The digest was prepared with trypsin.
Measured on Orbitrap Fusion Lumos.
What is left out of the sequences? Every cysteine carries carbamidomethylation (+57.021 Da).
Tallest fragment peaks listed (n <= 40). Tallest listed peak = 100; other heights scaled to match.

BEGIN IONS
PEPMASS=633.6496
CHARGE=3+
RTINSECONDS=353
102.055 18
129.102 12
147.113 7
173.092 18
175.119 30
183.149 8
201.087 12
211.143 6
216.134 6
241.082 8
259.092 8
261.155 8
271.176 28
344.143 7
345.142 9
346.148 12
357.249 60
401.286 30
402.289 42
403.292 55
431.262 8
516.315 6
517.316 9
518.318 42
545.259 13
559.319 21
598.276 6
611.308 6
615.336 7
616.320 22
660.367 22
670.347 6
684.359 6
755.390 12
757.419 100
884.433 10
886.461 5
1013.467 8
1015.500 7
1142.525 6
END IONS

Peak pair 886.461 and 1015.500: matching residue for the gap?
The observed gap, 129.039, agrees with the residue mass of glutamate (E), 129.043.

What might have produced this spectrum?
  AESKEPIEEEPTGAGLNK - secure, 99%

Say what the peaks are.
147.113 (y(1)); 261.155 (y(2)); 431.262 (y(4)); 216.134 (y(4)++); 559.319 (y(6)); 660.367 (y(7)); 757.419 (y(8)); 886.461 (y(9)); 1015.500 (y(10)); 201.087 (b(2)); 545.259 (b(5)); 755.390 (b(7)); 884.433 (b(8)); 1013.467 (b(9)); 1142.525 (b(10)); 129.102 (y(1)-H2O); 173.092 (a(2)); 102.055 (imm. E)

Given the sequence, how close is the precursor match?
Referenced to the computed m/z of 633.6496, the error is 0.0 ppm.

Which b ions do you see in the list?
b2, b5, b7, b8, b9 and b10.